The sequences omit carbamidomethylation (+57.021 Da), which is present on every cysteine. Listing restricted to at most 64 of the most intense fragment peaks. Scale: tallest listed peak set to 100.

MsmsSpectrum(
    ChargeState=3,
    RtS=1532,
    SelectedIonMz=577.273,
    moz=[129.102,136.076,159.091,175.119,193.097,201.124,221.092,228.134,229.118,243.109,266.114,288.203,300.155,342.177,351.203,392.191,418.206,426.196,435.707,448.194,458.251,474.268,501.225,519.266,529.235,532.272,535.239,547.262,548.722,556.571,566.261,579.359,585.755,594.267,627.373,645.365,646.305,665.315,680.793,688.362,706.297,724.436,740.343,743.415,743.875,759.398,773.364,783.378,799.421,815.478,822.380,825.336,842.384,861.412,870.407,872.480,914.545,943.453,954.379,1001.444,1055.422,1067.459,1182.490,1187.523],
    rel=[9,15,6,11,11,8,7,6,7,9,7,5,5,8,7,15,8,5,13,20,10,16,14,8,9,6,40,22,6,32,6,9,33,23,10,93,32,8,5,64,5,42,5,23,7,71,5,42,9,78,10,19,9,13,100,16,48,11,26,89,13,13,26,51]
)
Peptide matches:
#1 ESINVWMSHGDEAVR	99%
PTMs: none | Molecular formula: C73H112N22O25S | Monoisotopic mass: 1728.7890 Da | Share of listed intensity explained: 33% | Bond coverage: 6 of 14 | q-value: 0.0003 | Source protein: GMP synthase [glutamine-hydrolyzing] (PPAR00522_LOCUS17703, A0A7S0YS74) | Precursor neutral mass: 1728.797 Da
Fragment matches: 159.09 (imm(W)); 175.12 (y1); 300.16 (int. EAV); 392.19 (y7++); 426.20 (b4-H2O); 435.71 (y8++); 474.27 (y4); 501.23 (y9++); 585.76 (y10-NH3++); 594.27 (y10++); 783.38 (y7); 842.38 (b7-H2O); 870.41 (y8); 1001.44 (y9); 1067.46 (b9-NH3); 1187.52 (y10)

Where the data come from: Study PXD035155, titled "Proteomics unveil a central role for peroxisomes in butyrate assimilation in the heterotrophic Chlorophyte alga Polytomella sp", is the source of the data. The specimen is from Polytomella sp. SAG 198.80. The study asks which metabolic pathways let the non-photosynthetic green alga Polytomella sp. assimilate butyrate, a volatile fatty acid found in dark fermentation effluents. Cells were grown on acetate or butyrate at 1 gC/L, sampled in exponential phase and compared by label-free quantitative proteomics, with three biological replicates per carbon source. Sample conditions: strain: SAG 198.80; material: cells; medium: HBP medium with butyrate (1 gC/L); time: exponential growth phase. Enzymatic digestion was performed using trypsin. Source instrument: Q Exactive HF.